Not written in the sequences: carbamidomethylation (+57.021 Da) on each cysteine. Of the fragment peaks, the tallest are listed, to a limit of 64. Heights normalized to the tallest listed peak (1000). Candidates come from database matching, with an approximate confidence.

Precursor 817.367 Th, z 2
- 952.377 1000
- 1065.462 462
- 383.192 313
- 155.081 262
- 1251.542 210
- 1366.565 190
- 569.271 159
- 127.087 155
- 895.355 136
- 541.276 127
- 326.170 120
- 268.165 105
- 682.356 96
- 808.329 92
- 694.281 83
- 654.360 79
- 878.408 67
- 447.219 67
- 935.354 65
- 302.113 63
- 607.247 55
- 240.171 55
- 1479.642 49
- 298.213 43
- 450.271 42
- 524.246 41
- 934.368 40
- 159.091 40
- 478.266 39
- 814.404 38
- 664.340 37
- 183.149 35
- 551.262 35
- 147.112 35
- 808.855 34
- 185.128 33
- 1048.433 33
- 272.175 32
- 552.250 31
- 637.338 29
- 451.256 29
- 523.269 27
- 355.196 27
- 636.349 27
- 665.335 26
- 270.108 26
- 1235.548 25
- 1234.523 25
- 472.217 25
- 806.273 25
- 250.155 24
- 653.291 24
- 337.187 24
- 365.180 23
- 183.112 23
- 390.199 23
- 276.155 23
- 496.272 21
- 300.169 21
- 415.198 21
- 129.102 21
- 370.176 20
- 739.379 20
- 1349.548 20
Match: GPLDWIGSNSCGNEK (0.99)
Modifications: only the fixed ones
Elemental formula: C68H104N20O25S
Calculated mass: 1632.7202 Da
From protein: Neuropeptide (NEZAVI_LOCUS12222, A0A9P0HKX8)
Organism: Nezara viridula
Measured neutral mass: 1632.719 Da
Peptide ends: one end was not made by the enzyme
Residues the ladder does not order: G1-P2
Matched peaks: a2 127.087, y1-H2O 129.102, y1 147.112, b2 155.081, imm(W) 159.091, a3 240.171, b3-H2O 250.155, b3 268.165, internal-WI-CO 272.175, y2 276.155, internal-WI 300.169, internal-DW 302.113, internal-PLD 326.170, a4 355.196, b4-H2O 365.180, b4 383.192, y3 390.199, internal-LDW 415.198, y4 447.219, internal-DWIG 472.217, a5 541.276, b5-H2O 551.262, b5 569.271, y5 607.247, a6 654.360, b6-H2O 664.340, b6 682.356, y6 694.281, b7 739.379, y7 808.329, prec-NH3^2 808.855, y8 895.355, y9-H2O 934.368, y9-NH3 935.354, y9 952.377, y10-NH3 1048.433, y10 1065.462, y11-NH3 1234.523, y11 1251.542, y12-NH3 1349.548, y12 1366.565, y13 1479.642

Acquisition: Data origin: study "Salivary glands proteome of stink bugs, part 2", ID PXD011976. The sample was taken from Nezara viridula. Experimental condition: material: salivary glands; sex and stage: mature female; extract: soluble protein extract, trypsin digest. Protease: trypsin. Analysis was carried out on Q Exactive Plus.